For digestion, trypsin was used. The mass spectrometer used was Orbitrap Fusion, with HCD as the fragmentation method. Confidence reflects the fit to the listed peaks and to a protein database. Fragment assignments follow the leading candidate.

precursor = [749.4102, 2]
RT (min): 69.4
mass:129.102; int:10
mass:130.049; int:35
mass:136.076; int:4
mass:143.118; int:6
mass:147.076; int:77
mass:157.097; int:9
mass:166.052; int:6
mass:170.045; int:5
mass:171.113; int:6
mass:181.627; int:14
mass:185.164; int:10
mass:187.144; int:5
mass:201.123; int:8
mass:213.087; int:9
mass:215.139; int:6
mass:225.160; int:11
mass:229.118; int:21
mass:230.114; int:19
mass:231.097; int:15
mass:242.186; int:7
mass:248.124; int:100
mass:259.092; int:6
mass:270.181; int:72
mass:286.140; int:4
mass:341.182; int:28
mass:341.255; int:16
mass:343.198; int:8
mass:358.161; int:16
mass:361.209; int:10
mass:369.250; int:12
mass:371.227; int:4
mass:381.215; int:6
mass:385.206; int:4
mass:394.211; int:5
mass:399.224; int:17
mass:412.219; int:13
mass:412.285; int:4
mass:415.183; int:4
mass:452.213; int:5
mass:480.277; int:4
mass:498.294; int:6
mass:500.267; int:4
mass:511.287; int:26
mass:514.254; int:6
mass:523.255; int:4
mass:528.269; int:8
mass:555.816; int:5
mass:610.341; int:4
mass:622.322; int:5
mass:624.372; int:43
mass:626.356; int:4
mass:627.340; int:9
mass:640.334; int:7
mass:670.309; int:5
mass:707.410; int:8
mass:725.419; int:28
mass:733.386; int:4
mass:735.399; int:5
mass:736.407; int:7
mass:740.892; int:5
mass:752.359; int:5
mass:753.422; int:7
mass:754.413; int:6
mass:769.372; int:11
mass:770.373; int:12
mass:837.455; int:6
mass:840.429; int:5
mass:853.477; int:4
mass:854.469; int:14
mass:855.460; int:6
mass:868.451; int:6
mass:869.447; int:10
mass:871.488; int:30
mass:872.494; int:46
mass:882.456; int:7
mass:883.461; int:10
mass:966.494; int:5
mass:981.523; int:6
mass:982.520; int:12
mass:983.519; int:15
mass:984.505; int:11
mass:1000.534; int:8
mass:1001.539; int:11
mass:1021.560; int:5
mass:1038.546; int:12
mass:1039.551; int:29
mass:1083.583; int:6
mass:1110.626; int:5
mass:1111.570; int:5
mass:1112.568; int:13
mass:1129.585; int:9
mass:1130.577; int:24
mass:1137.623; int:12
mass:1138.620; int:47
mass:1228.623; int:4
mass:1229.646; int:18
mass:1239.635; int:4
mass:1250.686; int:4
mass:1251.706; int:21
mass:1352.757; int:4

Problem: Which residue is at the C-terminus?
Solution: Glutamine [Q].

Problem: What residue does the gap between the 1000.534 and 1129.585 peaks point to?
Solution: The gap equals 129.051 and corresponds to glutamate (E), which has a residue mass of 129.043.

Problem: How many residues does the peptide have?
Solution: It has 14 residues.

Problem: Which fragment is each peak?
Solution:
  147.076 y1+ +Q
  248.124 y2+ +T
  361.209 y3+ +L
  871.488 y8+
  1000.534 y9+ +E
  1129.585 y10+ +E
  1228.623 y11+ +V
  157.097 b2+ +VG
  270.181 b3+ +I
  369.250 b4+ +V
  498.294 b5+ +E
  627.340 b6+ +E
  1038.546 b10+
  1137.623 b11+ +V
  1250.686 b12+ +L
  130.049 y1-NH3+
  230.114 y2-H2O+
  231.097 y2-NH3+
  343.198 y3-H2O+
  853.477 y8-H2O+
  854.469 y8-NH3+
  982.520 y9-H2O+
  983.519 y9-NH3+
  1111.570 y10-H2O+
  480.277 b5-H2O+
  129.102 a2+
  242.186 a3+
  341.255 a4+
  740.892 precursor-NH3++
  143.118 internal-GI-CO
  171.113 internal-GI
  187.144 internal-LT-CO
  201.123 internal-VE-CO
  213.087 internal-PD
  215.139 internal-LT
  229.118 internal-VE
  259.092 internal-EE
  341.182 internal-PDK
  358.161 internal-VEE
  399.224 internal-GIVE
  412.219 internal-PDKA
  511.287 internal-PDKAV
  624.372 internal-PDKAVL

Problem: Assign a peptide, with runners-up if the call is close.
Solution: VGIVEEPDKAVLTQ 0.99

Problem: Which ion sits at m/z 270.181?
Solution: Ion: b3+. m/z: 270.181. Corresponds to the first 3 residues (VGI), charge 1+.